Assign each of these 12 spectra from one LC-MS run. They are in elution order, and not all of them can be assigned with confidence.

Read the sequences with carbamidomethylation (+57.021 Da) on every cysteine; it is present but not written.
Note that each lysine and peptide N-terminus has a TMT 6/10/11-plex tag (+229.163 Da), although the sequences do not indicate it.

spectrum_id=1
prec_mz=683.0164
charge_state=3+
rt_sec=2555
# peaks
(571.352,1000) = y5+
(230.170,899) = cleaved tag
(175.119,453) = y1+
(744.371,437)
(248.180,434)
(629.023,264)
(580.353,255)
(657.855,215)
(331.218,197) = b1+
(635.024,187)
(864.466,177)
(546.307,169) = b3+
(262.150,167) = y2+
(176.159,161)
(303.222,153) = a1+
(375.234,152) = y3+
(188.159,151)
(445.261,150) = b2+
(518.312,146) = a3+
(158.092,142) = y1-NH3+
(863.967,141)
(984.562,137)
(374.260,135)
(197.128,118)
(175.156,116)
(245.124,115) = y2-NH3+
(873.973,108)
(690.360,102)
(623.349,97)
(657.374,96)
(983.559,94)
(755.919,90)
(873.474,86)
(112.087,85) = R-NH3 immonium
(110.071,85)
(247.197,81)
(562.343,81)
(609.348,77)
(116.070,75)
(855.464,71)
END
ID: TNTM[Oxidation]NGSKS[Phospho]PVISR with an M+1 precursor, moderate, 65%; or TNTM[Oxidation]NGS[Phospho]KSPVISR with an M+1 precursor, very weak, 10%; or TNTM[Oxidation]N[Deamidated]GS[Phospho]KSPVISR, very weak, 10%; or other, very weak, 15%
Species: Homo sapiens

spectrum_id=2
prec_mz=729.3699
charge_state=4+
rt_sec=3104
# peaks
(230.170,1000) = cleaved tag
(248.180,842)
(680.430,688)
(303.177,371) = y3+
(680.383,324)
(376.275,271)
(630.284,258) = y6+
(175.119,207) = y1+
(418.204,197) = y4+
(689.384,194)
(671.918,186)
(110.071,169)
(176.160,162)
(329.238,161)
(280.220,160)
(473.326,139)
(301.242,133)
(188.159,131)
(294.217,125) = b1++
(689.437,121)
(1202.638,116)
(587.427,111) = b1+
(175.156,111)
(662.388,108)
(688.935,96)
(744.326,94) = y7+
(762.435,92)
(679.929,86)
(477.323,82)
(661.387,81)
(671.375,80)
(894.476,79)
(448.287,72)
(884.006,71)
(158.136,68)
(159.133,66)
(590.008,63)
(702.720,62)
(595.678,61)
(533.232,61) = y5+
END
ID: KPMKTS[Phospho]PEM[Oxidation]DIQNPDDGAR with an M+1 precursor, moderate, 65%; or KPMKT[Phospho]SPEM[Oxidation]DIQNPDDGAR with an M+1 precursor, very weak, 15%; or KPM[Oxidation]KT[Phospho]SPEMDIQNPDDGAR with an M+1 precursor, very weak, 10%
The peaks do not settle the modification site.
Species: Homo sapiens

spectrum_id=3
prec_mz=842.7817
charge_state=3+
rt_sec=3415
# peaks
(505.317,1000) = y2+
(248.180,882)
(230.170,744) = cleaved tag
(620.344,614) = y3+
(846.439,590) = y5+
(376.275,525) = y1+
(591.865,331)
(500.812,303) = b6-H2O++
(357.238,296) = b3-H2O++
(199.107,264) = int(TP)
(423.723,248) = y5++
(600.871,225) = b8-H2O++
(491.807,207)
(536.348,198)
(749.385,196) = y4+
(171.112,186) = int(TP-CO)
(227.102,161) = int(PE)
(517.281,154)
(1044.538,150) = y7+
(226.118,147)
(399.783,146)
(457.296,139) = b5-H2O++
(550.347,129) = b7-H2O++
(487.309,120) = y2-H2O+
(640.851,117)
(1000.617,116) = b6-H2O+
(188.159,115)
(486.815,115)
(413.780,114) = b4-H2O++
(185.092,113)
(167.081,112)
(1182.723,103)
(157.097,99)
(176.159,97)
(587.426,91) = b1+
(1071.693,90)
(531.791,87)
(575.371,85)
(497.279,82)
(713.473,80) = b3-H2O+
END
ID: KGSLSSVTPS[Phospho]PTPEN[Deamidated]EK, very weak, 35%; or other, moderate, 65%

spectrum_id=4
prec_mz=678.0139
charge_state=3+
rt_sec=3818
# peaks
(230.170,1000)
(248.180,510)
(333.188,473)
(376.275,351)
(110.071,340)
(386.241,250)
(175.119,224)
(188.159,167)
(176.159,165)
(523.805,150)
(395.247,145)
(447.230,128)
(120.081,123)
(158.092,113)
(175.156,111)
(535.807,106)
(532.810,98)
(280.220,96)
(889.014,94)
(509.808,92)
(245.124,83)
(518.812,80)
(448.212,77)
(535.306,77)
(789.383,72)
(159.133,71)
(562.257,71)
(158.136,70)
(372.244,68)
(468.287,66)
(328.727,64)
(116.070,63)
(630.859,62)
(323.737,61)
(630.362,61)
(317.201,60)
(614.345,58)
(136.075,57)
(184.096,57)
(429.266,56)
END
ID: no confident match

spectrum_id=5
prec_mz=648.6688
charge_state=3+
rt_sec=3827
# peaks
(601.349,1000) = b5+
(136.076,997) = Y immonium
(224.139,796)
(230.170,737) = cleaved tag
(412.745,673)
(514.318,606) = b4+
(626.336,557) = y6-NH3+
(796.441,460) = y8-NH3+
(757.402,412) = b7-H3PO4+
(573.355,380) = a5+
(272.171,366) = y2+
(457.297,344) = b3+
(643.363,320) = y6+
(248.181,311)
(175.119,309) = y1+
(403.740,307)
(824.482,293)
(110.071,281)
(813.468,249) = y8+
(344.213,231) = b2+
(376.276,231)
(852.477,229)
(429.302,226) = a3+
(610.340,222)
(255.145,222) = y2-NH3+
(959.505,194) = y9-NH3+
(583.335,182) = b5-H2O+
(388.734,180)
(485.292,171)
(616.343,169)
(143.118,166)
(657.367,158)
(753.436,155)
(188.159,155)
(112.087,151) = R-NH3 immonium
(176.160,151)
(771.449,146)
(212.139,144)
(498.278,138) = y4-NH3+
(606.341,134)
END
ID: GGLGSSS[Phospho]LYGLGASRPR, moderate, 65%; or GGLGSS[Phospho]SLYGLGASRPR, very weak, 30%
The peaks do not settle the modification site.
Species: Homo sapiens

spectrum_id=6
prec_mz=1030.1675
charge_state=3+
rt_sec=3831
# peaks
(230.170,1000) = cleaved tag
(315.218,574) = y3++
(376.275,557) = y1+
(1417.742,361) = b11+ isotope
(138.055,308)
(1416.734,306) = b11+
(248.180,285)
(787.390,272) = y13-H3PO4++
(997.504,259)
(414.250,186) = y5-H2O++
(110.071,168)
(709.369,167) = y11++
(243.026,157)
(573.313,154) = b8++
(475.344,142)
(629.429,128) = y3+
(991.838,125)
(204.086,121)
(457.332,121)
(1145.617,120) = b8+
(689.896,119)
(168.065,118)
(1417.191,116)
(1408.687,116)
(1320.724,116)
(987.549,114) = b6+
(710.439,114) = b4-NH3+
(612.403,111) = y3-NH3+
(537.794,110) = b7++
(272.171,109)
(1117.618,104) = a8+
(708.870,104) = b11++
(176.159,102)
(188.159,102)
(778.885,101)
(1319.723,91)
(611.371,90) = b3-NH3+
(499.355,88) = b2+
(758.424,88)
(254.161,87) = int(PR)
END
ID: LREVMESAVGN[Deamidated]S[Phospho]SGSGQNEESPRK with an M+1 precursor, strong, 85%; or other, very weak, 15%
Theoretical neutral mass: 3086.4746 Da
Matched intensity: 62%
Backbone bonds with an ion: 8 of 23
Species: Homo sapiens
Residues the ladder does not order: L1-R2, E3-E6, V9-N11, S12-S13, G14-S21, P22-R23

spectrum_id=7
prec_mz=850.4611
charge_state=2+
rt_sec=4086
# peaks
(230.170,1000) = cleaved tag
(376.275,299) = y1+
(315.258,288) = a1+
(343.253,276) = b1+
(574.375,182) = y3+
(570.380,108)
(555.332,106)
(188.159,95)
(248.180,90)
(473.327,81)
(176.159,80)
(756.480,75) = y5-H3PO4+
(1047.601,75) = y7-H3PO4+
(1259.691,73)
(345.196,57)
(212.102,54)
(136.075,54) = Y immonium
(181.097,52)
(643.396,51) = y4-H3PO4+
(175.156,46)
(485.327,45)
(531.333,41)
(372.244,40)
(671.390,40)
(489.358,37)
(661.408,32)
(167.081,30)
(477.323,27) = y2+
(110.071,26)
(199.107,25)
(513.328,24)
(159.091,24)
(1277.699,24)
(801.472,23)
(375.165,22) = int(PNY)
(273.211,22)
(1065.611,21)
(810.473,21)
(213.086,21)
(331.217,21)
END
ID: IPNYQLS[Phospho]PTK with an M+1 precursor, moderate, 75%; or other, very weak, 25%

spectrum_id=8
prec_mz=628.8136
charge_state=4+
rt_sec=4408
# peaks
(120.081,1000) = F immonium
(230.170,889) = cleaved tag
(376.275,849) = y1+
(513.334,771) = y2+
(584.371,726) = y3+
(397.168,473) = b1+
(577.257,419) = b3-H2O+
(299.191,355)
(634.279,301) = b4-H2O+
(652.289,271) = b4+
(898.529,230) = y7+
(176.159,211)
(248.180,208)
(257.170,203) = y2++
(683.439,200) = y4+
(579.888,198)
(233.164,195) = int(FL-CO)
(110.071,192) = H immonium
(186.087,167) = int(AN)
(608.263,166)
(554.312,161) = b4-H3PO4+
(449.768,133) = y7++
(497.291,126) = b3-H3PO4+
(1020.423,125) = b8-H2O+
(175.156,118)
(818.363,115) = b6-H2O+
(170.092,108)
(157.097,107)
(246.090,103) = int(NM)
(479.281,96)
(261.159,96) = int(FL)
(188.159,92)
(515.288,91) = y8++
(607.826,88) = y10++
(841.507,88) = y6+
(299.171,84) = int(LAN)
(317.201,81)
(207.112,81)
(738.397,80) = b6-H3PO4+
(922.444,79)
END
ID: S[Phospho]PTGPSN[Deamidated]SFLANMGGTVAHK, weak, 45%; or S[Phospho]PTGPSNSFLANMGGTVAHK with an M+1 precursor, weak, 40%; or other, very weak, 15%
Either deamidation, or the instrument picked a heavier isotope.
Species: Homo sapiens

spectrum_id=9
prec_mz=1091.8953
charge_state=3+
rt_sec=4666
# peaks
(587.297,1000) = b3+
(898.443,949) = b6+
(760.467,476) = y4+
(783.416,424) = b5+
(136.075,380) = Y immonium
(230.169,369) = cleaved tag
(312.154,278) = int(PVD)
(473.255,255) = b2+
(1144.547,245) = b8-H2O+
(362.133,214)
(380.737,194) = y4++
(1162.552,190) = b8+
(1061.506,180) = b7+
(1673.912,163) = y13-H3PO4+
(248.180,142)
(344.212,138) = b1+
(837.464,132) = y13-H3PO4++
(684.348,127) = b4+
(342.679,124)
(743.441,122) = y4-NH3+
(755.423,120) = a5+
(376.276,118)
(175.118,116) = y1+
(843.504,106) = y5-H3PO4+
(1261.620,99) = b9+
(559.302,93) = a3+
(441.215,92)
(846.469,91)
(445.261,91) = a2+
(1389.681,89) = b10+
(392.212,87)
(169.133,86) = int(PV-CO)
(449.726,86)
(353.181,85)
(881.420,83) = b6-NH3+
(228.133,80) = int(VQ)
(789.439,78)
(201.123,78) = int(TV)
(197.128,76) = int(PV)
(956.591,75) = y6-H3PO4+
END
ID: NENPVDYTVQIPPSTTYAIT[Phospho]PMKR, very strong, 98%
Theoretical neutral mass: 3272.6558 Da
Precursor error: +2.5 ppm
Matched intensity: 86%
Backbone bonds with an ion: 12 of 23
Species: Homo sapiens
Residues the ladder does not order: I11-T20, P21-K23

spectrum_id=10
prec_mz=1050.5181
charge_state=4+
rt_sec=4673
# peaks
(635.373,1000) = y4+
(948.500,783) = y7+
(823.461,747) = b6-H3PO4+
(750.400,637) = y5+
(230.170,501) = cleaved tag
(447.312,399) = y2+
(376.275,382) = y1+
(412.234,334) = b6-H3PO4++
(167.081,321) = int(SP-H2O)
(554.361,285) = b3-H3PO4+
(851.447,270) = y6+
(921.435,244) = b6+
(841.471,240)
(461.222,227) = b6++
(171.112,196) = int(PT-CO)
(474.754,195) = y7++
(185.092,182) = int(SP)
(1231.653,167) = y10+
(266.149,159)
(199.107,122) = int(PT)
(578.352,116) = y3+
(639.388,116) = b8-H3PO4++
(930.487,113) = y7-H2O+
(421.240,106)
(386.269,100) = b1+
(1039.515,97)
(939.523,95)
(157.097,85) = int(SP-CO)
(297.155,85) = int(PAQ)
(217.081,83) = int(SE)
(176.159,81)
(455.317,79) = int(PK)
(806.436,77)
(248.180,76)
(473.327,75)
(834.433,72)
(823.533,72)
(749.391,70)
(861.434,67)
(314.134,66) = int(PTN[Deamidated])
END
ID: RVS[Phospho]GPDPKPGS[Phospho]NCSPAQSVLSEVPSVPTN[Deamidated]GMAK, strong, 90%
Theoretical neutral mass: 4198.0449 Da
Precursor error: -0.4 ppm
Matched intensity: 86%
Backbone bonds with an ion: 10 of 32
Species: Homo sapiens
Residues the ladder does not order: V2-D6, P7-V23, P24-V26

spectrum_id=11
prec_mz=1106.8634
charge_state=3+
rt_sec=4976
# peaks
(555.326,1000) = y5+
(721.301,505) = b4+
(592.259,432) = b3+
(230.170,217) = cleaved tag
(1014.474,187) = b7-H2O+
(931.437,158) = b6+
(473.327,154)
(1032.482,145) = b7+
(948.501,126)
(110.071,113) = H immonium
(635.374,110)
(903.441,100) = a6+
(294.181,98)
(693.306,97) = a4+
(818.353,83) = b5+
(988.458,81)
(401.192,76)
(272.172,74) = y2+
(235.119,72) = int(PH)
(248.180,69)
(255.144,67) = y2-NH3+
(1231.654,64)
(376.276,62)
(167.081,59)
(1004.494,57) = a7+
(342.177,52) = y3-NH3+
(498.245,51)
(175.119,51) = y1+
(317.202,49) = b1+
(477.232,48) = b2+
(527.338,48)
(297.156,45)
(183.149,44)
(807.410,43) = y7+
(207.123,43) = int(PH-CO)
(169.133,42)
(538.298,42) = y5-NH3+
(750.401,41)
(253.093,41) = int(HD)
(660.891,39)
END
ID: SCDEPLTPPPHS[Phospho]PTSMLQLIHDPVSPR with an M+1 precursor, weak, 45%; or SCDEPLTPPPHSPTS[Phospho]MLQLIHDPVSPR with an M+1 precursor, very weak, 20%; or SCDEPLTPPPHSPT[Phospho]SMLQLIHDPVSPR with an M+1 precursor, very weak, 15%; or SCDEPLTPPPHS[Phospho]PTSMLQ[Deamidated]LIHDPVSPR, very weak, 5%
Species: Homo sapiens

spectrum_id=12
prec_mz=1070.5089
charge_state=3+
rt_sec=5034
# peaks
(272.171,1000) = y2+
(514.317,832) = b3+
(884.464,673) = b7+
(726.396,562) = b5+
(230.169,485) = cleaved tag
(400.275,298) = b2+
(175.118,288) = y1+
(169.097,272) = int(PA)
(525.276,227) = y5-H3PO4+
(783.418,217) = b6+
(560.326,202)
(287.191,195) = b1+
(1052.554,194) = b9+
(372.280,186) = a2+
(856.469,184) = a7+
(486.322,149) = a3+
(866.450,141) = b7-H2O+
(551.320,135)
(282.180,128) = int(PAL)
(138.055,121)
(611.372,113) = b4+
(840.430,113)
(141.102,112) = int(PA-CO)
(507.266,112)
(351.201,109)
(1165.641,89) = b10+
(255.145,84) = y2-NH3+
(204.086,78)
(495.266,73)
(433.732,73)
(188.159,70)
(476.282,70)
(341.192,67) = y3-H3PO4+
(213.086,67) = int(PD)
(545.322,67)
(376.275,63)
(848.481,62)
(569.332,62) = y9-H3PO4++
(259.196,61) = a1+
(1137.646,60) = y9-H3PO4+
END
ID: GLNPDGTPALS[Phospho]TLGGFS[Phospho]PASKPSS[Phospho]PR, weak, 45%; or GLNPDGTPALST[Phospho]LGGFS[Phospho]PASKPSS[Phospho]PR, weak, 40%; or GLNPDGTPALS[Phospho]T[Phospho]LGGFSPASKPSS[Phospho]PR, very weak, 5%
The peaks do not settle the modification site.
Species: Homo sapiens

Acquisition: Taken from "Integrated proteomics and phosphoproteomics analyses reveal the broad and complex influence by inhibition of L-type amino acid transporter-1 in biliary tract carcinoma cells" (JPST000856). The sample was taken from Homo sapiens. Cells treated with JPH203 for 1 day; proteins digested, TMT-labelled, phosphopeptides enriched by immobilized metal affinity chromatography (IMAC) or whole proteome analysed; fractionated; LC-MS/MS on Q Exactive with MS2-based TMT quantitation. Digestion was done with trypsin. The experiment used Q Exactive as its mass spectrometer.